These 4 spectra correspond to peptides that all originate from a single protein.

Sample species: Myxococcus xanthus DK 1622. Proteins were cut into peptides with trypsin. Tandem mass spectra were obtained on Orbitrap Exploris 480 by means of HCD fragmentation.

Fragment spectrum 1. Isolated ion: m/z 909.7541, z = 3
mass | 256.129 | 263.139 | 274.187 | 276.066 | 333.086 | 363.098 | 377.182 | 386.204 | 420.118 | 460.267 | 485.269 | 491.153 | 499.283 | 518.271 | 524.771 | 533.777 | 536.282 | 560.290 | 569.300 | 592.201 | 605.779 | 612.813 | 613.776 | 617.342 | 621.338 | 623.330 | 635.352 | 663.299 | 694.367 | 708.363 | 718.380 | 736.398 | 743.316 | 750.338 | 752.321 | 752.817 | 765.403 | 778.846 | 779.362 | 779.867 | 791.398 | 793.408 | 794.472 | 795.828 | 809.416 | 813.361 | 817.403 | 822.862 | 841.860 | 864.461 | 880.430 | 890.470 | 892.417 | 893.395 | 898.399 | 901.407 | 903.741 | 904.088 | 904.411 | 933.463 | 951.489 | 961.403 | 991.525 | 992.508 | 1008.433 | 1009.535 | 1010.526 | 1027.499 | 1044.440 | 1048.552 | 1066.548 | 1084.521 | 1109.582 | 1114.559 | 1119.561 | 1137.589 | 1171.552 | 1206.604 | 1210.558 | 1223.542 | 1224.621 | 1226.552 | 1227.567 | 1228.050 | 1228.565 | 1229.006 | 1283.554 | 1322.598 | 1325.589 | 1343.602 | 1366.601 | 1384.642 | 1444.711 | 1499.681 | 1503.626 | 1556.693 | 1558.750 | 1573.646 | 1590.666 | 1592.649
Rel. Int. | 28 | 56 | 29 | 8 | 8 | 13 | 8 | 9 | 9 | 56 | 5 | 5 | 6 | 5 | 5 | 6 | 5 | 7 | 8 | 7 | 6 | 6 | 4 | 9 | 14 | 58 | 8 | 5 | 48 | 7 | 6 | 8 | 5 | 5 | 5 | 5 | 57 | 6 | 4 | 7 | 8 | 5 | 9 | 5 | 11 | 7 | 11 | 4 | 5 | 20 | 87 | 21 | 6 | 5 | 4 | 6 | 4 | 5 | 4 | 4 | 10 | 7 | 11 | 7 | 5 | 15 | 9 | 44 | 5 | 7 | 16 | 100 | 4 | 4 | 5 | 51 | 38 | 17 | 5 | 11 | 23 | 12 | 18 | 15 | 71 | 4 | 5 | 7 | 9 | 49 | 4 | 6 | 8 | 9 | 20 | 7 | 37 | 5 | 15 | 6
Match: SSVPIHSTVTGASC[+57.0215]DGSGFDAAYWVR - confident, 99%
Peak assignments:
y9	1084.521
y7	880.430
y11	1228.565
y4	623.330
y6	765.403
y3	460.267
b12	1137.589
y12	1343.602
y5	694.367
y8	1027.499
y10	1171.552
y2	274.187
b3-H2O	256.129
b13	1224.621
b9-H2O	890.470
y13	1503.626
y23 2+	1227.567
b13-H2O	1206.604
b11	1066.548
b10	1009.535
y14	1590.666
b6	621.338
int. SC[+57.0215]D	363.098
b8	809.416
b10-H2O	991.525
b15	1499.681
y12-H2O	1325.589
int. SC[+57.0215]DG	420.118
b8-H2O	791.398
int. PIHSTV	635.352
int. C[+57.0215]D	276.066
int. C[+57.0215]DG	333.086
b12 2+	569.300
b12-H2O 2+	560.290
b11-H2O	1048.552
b17-H2O 2+	813.361
b7	708.363
b16	1556.693
b13 2+	612.813
b16 2+	778.846
b11 2+	533.777
b14	1384.642
y11-H2O 2+	605.779
y11-H2O	1210.558
b21-H2O 2+	1008.433
b11-H2O 2+	524.771
y13-H2O 2+	743.316
y13 2+ isotope	752.817
y14 2+	795.828
b15 2+	750.338
parent-NH3 3+	904.088
int. PIHST	536.282
y13 2+	752.321
y14-NH3	1573.646
y12-H2O 2+	663.299
parent-H2O 3+	903.741

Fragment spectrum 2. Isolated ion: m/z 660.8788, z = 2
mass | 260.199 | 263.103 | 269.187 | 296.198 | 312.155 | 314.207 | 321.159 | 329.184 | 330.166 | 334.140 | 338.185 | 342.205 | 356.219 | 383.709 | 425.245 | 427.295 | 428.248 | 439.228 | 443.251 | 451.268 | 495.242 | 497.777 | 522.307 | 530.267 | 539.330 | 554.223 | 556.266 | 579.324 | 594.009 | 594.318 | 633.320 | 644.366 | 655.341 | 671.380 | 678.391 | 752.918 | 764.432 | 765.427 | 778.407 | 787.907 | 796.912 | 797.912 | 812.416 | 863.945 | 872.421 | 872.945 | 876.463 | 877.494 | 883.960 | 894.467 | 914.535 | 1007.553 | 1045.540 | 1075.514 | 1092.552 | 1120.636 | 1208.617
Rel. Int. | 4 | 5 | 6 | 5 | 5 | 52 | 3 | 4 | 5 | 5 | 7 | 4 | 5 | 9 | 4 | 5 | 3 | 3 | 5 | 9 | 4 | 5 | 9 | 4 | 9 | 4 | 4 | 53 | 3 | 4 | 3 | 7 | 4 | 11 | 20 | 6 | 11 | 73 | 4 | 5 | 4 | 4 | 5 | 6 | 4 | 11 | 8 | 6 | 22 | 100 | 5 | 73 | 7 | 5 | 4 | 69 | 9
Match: TVLLESVGALYR - confident, 99%
Peak assignments:
y8	894.467
y9	1007.553
y7	765.427
y10	1120.636
y5	579.324
b3	314.207
y6	678.391
y3	451.268
y4	522.307
y8-H2O	876.463
y2	338.185
int. LLES	443.251
b4	427.295
b3-H2O	296.198
int. LES	330.166
int. LES-H2O	312.155
int. LLE	356.219
y2-NH3	321.159
y8-NH3 2+	439.228

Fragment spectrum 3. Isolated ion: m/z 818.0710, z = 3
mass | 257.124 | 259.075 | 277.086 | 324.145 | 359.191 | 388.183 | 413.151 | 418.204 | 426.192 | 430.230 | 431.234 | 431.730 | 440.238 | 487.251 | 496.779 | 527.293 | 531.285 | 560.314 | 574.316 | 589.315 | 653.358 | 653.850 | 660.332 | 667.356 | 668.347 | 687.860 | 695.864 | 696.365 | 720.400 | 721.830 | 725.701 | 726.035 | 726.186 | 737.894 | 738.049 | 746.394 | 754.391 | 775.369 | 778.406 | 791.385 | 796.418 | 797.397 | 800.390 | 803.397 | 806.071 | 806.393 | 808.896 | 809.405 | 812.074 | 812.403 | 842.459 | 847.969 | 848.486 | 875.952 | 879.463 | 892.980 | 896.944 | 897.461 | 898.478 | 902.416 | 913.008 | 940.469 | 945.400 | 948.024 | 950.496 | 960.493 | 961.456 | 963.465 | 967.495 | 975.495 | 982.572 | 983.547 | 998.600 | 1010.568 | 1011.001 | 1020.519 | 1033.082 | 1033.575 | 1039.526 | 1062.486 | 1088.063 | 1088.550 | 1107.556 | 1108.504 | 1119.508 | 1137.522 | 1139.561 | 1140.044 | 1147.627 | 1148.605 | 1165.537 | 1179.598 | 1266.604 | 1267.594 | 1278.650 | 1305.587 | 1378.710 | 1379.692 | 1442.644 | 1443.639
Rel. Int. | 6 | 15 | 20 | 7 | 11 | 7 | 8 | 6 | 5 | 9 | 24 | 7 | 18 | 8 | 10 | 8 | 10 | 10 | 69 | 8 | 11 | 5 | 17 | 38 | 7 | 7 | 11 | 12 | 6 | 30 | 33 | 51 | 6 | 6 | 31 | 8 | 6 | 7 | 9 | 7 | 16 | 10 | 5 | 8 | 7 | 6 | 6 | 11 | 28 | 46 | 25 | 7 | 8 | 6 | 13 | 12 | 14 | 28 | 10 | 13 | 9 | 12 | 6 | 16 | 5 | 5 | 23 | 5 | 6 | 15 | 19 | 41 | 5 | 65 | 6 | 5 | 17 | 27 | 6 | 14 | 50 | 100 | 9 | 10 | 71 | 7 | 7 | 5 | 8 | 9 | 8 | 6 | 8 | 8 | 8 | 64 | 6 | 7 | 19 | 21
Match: RAEGLPATTIHWGTWDEIGGER - confident, 99%
Peak assignments:
y10	1119.508
b11 2+	574.316
b10	1010.568
y11	1305.587
parent-NH3 3+	812.403
b12 2+	667.356
y12 2+	721.830
parent-H2O 3+	812.074
y8	961.456
y12 isotope	1443.639
a10	982.572
y12	1442.644
b9-H2O 2+	440.238
y6	660.332
b8	796.418
y9	1062.486
b16 2+	896.944
b9-H2O	879.463
b13 2+ isotope	696.365
b13 2+	695.864
y5	531.285
b10-H2O 2+	496.779
b14 2+	746.394
b5	527.293
b11	1147.627
b21 2+	1139.561
y7 2+	388.183
y7	775.369
int. HW	324.145
y4	418.204
y19-H2O 2+	1039.526
y18-H2O 2+	1011.001
y17 2+	963.465
y21-NH3 2+	1140.044

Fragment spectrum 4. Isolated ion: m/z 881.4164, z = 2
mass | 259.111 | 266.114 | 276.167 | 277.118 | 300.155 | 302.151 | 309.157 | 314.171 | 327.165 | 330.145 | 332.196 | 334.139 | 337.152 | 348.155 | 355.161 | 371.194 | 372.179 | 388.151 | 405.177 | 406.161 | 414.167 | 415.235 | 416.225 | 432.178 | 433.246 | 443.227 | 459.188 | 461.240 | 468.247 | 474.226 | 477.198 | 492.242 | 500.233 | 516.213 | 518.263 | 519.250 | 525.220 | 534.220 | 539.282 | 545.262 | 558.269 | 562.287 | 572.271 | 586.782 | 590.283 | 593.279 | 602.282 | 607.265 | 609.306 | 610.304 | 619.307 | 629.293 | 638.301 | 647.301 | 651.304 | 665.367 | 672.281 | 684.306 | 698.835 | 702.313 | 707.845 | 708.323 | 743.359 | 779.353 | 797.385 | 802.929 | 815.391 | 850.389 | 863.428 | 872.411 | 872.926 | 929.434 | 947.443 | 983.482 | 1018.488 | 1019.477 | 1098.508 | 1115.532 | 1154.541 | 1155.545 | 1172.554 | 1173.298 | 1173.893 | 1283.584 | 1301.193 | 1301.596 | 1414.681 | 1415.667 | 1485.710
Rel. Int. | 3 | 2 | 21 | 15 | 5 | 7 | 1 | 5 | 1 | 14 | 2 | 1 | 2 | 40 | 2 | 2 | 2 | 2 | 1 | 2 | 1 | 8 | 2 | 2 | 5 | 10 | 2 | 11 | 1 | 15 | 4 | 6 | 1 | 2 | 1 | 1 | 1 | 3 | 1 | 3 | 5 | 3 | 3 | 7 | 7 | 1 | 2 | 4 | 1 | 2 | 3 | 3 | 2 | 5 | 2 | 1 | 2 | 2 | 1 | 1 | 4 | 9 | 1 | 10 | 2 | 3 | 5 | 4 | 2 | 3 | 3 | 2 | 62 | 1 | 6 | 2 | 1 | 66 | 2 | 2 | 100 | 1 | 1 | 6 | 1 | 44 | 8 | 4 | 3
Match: EFALEGPAPAATDTDTR - confident, 99%
Peak assignments:
y12	1172.554
y11	1115.532
y9	947.443
y13	1301.596
b3	348.155
y2	276.167
y9 2+	474.226
b2	277.118
b3-H2O	330.145
b4	461.240
b4-H2O	443.227
y7	779.353
y6	708.323
y14	1414.681
y12 2+	586.782
b5	590.283
y4	492.242
y13-H2O	1283.584
y10	1018.488
y11 2+	558.269
int. ALE	314.171
a4	433.246
b8	815.391
int. LEG	300.155
b6	647.301
y14 2+	707.845
y8	850.389
y5	607.265
b2-H2O	259.111
b6-H2O	629.293
a5	562.287
parent-H2O 2+	872.411
y15	1485.710
b5-H2O	572.271
a6	619.307
y12-H2O isotope	1155.545
y13 2+	651.304
int. ALEG	371.194
int. EGPA	355.161
b8-H2O	797.385
int. FAL	332.196
y9-H2O	929.434
y12-H2O	1154.541
y15 2+	743.359
y11-NH3	1098.508
b10	983.482
y14-H2O 2+	698.835

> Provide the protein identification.
Polyketide synthase type I (MXAN_4529, Q1D3S6).